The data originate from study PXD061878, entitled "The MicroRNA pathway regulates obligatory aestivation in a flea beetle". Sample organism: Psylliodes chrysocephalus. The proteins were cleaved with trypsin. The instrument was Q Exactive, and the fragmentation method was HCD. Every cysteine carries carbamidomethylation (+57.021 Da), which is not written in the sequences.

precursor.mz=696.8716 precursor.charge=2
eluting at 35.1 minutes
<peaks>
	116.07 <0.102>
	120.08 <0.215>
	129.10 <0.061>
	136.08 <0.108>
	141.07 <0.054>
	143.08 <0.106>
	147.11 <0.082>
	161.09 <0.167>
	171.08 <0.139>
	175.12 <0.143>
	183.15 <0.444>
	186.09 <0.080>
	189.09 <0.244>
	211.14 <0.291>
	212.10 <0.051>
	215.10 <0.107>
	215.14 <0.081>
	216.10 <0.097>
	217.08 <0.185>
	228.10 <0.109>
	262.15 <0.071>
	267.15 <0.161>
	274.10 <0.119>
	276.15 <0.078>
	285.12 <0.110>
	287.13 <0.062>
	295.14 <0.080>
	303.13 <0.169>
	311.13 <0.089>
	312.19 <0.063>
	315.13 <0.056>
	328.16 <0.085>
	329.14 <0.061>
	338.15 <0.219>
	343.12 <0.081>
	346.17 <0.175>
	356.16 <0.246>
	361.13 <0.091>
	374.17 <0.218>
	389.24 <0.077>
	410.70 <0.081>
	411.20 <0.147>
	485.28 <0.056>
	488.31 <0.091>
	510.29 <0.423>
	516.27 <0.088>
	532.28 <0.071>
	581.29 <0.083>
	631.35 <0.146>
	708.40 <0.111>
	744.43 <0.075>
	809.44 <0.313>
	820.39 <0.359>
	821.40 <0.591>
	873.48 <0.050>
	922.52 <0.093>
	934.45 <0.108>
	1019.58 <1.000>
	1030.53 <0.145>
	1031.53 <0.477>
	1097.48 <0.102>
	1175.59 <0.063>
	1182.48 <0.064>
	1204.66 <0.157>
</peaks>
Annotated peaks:
147.11: y1
276.15: y2
389.24: y3
488.31: y4
708.40: y6
809.44: y7
922.52: y8
1019.58: y9
510.29: y9(2+)
1204.66: y12
189.09: b2
303.13: b4
374.17: b5
129.10: y1-18
171.08: b2-18
228.10: b3-18
285.12: b4-18
356.16: b5-18
161.09: a2
346.17: a5
186.09: internal GGA
216.10: internal TGG
287.13: internal TGGA
312.19: internal PIT
532.28: internal PITGY
631.35: internal PITGYV
136.08: immonium Y
Top hit: STGGAPITGYVIEK - high
Mods: none
Calculated mass: 1391.7296 Da
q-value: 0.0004
Neutral mass: 1391.729 Da
Order not shown by the fragments: S1-T2, G9-Y10
Looks chimeric with: TDGSPLPSNAFER, 2+, precursor 695.83. Ions: y1 175.12, b2 217.08, b3 274.10, b4 361.13, y7 820.39, y9 1030.53